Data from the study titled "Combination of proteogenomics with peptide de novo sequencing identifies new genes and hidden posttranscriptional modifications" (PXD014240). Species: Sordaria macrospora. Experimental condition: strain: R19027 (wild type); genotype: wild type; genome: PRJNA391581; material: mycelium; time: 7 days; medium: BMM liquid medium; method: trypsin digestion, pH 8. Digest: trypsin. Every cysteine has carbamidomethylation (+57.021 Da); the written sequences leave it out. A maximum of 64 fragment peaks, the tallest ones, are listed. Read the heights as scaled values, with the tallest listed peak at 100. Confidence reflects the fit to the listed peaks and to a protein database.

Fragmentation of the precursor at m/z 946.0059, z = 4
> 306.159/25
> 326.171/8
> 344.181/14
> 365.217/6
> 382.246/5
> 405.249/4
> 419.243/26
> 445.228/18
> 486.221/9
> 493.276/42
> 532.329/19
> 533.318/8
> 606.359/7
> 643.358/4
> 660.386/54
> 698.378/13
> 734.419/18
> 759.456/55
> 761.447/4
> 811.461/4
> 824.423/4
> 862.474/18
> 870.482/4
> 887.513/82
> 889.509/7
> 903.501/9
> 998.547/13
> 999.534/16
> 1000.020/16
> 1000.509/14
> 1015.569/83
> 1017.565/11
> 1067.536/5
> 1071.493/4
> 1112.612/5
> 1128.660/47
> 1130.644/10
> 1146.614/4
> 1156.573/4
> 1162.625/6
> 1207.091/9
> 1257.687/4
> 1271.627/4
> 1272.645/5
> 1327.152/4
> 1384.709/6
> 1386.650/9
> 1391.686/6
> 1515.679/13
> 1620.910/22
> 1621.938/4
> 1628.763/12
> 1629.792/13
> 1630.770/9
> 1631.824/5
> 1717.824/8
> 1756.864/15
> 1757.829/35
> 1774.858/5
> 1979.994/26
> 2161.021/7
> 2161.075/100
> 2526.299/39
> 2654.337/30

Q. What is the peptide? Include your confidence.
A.
- (ac)-TSLTPRPPYTDDELQKLYPPGLQLQQVQILMR [confident, 99%]

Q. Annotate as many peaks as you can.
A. 2161.075: b18, 1015.569: y8, 887.513: y7, 759.456: y6, 660.386: y5, 1128.660: y9, 493.276: int PPGLQ, 1979.994: b17-H2O, 419.243: y3, 306.159: y2, 1620.910: y14, 532.329: y4, 445.228: b4, 344.181: b3, 698.378: b6, 998.547: y8-NH3, 1515.679: b13, 1628.763: b14, 1386.650: b12, 486.221: int DELQ, 326.171: b3-H2O, 606.359: int PPGLQL, 365.217: int PPGL, 643.358: y5-NH3, 1271.627: b11, 870.482: y7-NH3, 405.249: int KLY, 1146.614: y29³⁺

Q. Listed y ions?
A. y2, y3, y4, y5, y6, y7, y8, y9, y14 and y29.

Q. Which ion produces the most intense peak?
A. The peak at m/z 2161.075 comes from b18, that is, the first 18 residues (TSLTPRPPYTDDELQKLY), charge 1+.

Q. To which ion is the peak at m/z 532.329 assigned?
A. The ion y4 gives the peak at m/z 532.329; it corresponds to the last 4 residues (ILMR), charge 1+.

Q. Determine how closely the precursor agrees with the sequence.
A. Taking 946.0053 as the calculated m/z, the error equals +0.7 ppm.